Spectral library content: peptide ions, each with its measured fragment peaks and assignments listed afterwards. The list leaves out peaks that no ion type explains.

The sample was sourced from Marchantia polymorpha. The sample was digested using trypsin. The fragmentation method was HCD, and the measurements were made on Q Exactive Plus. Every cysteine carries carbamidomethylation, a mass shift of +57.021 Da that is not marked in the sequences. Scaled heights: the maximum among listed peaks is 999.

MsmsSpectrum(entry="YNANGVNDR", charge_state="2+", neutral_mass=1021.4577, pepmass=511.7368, mz_values=np.array([136.076, 158.092, 175.119, 186.087, 250.118, 261.087, 278.113, 290.146, 332.123, 349.150, 387.162, 404.188, 421.694, 446.167, 503.262, 560.278, 657.294, 674.320, 727.346, 728.333, 745.358, 842.374, 859.401]), intensity_values=np.array([999, 53, 234, 54, 74, 131, 326, 25, 29, 66, 39, 164, 14, 15, 46, 322, 59, 279, 14, 56, 533, 59, 191]), assignment=["imm Y", "y1-NH3", "y1", "int(NA)", "a2", "b2-NH3", "b2", "y2", "b3-NH3", "b3", "y3-NH3", "y3", "y8-NH3++", "b4-NH3", "y4", "y5", "y6-NH3", "y6", "y7-H2O", "y7-NH3", "y7", "y8-NH3", "y8"])
Reliability: 0.99

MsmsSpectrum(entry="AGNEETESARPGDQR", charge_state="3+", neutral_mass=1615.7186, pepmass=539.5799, mz_values=np.array([101.071, 102.055, 129.066, 131.081, 159.076, 172.071, 175.119, 216.097, 226.081, 243.109, 244.092, 286.150, 301.115, 303.177, 355.122, 372.150, 443.727, 475.222, 508.248, 558.773, 572.281, 614.288, 623.293, 678.810, 687.816, 736.318, 744.839, 764.836, 773.344]), intensity_values=np.array([82, 57, 123, 58, 56, 51, 95, 43, 64, 101, 80, 47, 32, 999, 37, 41, 197, 40, 131, 421, 89, 86, 377, 88, 230, 66, 130, 154, 172]), assignment=["a2", "imm E", "b2", "int(SA-CO)", "int(SA)", "int(GN)", "y1", "int(NE-CO)", "b3-NH3", "b3", "int(NE)", "y2-NH3", "int(GNE)", "y2", "b4-NH3", "b4", "y8++", "y4", "y9++", "y10++", "y5", "y11-H2O++", "y11++", "y12-H2O++", "y12++", "y13-NH3++", "y13++", "y14-NH3++", "y14++"])
Reliability: 0.99

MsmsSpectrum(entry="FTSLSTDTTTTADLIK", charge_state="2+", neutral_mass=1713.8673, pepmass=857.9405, mz_values=np.array([120.081, 130.086, 145.097, 147.112, 171.076, 173.092, 173.128, 189.086, 201.123, 221.128, 231.112, 249.122, 260.196, 270.144, 288.154, 318.144, 336.154, 373.279, 421.243, 431.227, 449.237, 488.307, 518.258, 536.268, 559.345, 660.390, 724.878, 761.438, 862.484, 963.532, 1078.558, 1161.592, 1179.607, 1248.622, 1266.639, 1379.724, 1466.755]), intensity_values=np.array([394, 49, 68, 127, 49, 172, 229, 51, 159, 394, 282, 301, 80, 42, 82, 871, 209, 98, 111, 153, 45, 121, 48, 40, 91, 151, 105, 159, 216, 288, 358, 58, 530, 116, 999, 168, 270]), assignment=["imm F", "y1-NH3", "int(TA-CO)", "y1", "int(TS-H2O)", "int(TA)", "int(SL-CO)", "int(TS)", "int(SL)", "a2", "b2-H2O", "b2", "y2", "int(SLS-H2O)", "int(SLS)", "b3-H2O", "b3", "y3", "a4", "b4-H2O", "b4", "y4", "b5-H2O", "b5", "y5", "y6", "y14-H2O++", "y7", "y8", "y9", "y10", "y11-H2O", "y11", "y12-H2O", "y12", "y13", "y14"])
Reliability: 0.99